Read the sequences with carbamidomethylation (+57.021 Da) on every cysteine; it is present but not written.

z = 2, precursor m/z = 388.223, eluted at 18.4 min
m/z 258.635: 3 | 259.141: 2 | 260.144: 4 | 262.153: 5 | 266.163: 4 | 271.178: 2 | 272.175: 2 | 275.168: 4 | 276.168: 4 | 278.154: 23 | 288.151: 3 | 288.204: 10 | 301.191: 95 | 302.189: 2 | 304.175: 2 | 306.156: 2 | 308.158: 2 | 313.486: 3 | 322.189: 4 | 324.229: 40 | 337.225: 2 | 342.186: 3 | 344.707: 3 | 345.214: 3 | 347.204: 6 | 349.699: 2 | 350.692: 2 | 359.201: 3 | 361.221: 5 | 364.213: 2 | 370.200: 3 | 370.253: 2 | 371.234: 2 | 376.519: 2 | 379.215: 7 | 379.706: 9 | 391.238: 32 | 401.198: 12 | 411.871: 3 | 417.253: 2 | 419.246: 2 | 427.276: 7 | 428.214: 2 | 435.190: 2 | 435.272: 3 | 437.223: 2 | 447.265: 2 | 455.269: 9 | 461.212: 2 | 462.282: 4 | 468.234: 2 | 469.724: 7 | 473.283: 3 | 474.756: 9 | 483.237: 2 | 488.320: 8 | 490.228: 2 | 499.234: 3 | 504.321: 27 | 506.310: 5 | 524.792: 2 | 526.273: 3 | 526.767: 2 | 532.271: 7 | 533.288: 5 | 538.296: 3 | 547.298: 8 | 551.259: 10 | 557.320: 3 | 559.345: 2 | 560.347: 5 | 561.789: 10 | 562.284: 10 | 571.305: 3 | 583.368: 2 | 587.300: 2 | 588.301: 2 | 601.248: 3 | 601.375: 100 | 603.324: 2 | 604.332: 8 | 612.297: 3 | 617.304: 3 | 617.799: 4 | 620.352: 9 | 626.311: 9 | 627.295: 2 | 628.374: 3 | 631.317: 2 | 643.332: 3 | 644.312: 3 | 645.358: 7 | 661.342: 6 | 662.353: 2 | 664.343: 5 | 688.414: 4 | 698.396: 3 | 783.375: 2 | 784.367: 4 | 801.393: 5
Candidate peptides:
#1 SSPLLMK (confidence 0.98)
Modified residues: none
Elemental formula: C34H62N8O10S
Calculated monoisotopic mass: 774.4310 Da
Explained intensity: 50%
Backbone bonds with an ion: 5 of 6
From protein: Protein ImpD (MXAN_4809, Q1D303)
Residues: 69-75
Taxon: Myxococcus xanthus
Fragment annotation:
278.154: y2+
391.238: y3+
504.321: y4+
601.375: y5+
301.191: y5++
344.707: y6++
260.144: y2-H2O+
379.215: precursor-H2O++
379.706: precursor-NH3++
324.229: int PLL
455.269: int PLLM

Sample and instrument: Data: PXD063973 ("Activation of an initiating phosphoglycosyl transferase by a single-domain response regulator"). The sample is from Myxococcus xanthus DK 1622. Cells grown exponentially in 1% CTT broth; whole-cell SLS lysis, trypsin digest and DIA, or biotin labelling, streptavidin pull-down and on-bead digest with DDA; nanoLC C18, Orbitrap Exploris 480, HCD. Conditions of this sample: strain: DK1622 background; material: cells. Enzymatic digestion was performed using trypsin. The instrument was Orbitrap Exploris 480, and the fragmentation method was HCD.